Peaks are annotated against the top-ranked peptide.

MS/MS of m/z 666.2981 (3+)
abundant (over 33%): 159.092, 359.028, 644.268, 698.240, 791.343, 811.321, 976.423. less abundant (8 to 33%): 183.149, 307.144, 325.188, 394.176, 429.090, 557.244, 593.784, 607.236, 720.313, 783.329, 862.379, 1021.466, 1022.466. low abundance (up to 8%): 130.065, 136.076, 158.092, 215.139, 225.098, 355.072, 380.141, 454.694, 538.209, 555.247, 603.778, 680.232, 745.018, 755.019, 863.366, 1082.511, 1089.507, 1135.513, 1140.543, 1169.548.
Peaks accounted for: y2 +C[Carbamidomethyl]K (307.144); y3 +S (394.176); y4 +Y (557.244); y5 +S (644.268); y6 +F (791.343); y7 +A (862.379); y8 +N (976.423); y9 +I (1089.507); y10(2+) +P (593.784); b3 +C[Pyro-carbamidomethyl]VH (380.141); b5 +GT (538.209); b6 +C[Carbamidomethyl] (698.240); b7 +L (811.321); b8(2+) +P (454.694); b9 +I (1021.466); b10 +N (1135.513); b11(2+) +A (603.778); y10-17 (1169.548); b6-18 (680.232); a7 (783.329); internal PIN (325.188); Imm-Y (136.076); b9 13C (1022.466)
Putative peptide: C[Pyro-carbamidomethyl]VHGTC[Carbamidomethyl]LPINAFSYSC[Carbamidomethyl]K
P(correct): 70%
Not ruled out: something unlisted - 30%
Measured neutral mass: 1995.872 Da

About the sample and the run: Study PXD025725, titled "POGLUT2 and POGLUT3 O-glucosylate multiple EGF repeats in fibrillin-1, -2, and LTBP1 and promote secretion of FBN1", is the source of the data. Taxonomy: Homo sapiens. The sample: strain: HEK293T; material: recombinant protein purified from conditioned medium; genotype: wild type; protein: FBN1 C-terminal fragment. Proteolysis was carried out with trypsin. For these measurements the instrument was Q Exactive and fragmentation was done by HCD.